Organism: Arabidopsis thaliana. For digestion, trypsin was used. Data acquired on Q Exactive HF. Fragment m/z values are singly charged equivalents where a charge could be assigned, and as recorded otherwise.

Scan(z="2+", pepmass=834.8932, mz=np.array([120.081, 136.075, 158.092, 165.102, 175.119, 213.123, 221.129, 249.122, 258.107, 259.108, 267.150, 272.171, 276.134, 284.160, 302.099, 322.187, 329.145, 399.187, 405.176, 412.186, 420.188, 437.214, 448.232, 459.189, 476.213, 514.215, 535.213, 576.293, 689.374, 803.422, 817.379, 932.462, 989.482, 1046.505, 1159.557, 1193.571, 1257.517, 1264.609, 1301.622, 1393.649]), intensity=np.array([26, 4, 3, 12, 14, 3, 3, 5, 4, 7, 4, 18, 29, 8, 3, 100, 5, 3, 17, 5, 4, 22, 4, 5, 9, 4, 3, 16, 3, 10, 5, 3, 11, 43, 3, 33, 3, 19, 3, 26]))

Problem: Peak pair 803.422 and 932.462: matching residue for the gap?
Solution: With a residue mass of 129.043, glutamate (E) matches the gap of 129.040.

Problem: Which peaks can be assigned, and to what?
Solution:
- 175.12: y1
- 448.23: y3
- 576.29: y5
- 689.37: y6
- 803.42: y7
- 932.46: y8
- 989.48: y9
- 1046.51: y10
- 1193.57: y11
- 1264.61: y12
- 1393.65: y13
- 276.13: b2
- 405.18: b3
- 476.21: b4
- 158.09: y1-NH3
- 259.11: b2-NH3
- 459.19: b4-NH3
- 258.11: QE internal
- 329.15: QEA internal
- 120.08: immonium F

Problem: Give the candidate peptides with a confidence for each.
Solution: FQEAFGGENIGAC(cam)LR
Probability: 0.99